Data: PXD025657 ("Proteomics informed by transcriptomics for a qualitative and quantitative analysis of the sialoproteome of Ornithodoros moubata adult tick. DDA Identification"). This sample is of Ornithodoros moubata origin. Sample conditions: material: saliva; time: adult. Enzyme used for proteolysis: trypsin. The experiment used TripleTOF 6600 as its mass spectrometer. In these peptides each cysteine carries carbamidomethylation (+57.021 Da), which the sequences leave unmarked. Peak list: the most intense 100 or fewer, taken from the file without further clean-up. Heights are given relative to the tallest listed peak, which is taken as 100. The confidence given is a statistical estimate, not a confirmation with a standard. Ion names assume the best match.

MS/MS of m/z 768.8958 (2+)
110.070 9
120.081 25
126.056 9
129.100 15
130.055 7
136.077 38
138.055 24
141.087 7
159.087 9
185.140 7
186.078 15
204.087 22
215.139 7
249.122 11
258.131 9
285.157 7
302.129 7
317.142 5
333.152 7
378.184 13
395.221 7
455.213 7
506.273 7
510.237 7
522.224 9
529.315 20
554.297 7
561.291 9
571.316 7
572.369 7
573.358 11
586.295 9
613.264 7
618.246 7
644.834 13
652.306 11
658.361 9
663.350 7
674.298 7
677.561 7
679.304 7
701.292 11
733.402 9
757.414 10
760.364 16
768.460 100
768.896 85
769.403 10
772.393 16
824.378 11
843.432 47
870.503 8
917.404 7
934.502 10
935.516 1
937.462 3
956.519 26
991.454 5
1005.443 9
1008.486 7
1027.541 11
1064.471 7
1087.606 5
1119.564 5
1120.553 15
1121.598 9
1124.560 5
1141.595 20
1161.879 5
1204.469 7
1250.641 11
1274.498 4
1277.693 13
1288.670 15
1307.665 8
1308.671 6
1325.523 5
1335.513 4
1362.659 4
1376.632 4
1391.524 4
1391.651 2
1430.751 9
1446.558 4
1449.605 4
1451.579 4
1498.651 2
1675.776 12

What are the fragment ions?
y(4) at 529.315, y(5) +E at 658.361, y(6) +N at 772.393, y(7) +A at 843.432, y(8) +L at 956.519, y(9) +A at 1027.541, y(10) +N at 1141.595, y(11) +F at 1288.670, y(11)^2+ at 644.834, b(2) +FT at 249.122, b(4) +FN at 510.237, b(9) at 1008.486, b(12) +PEK at 1362.659, y(10)-NH3 at 1124.560, b(3)-H2O at 378.184, b(9)-NH3 at 991.454, precursor^2+ at 768.896, F immonium at 120.081, precursor^2+ M+1 at 769.403

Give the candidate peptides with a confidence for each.
FTFNALANEPEKR (near certain)

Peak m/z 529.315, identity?
The ion y(4) gives the peak at m/z 529.315; it corresponds to the last 4 residues (PEKR), charge 1+.

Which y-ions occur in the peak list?
y4, y5, y6, y7, y8, y9, y10 and y11.

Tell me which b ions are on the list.
b2, b4, b9 and b12.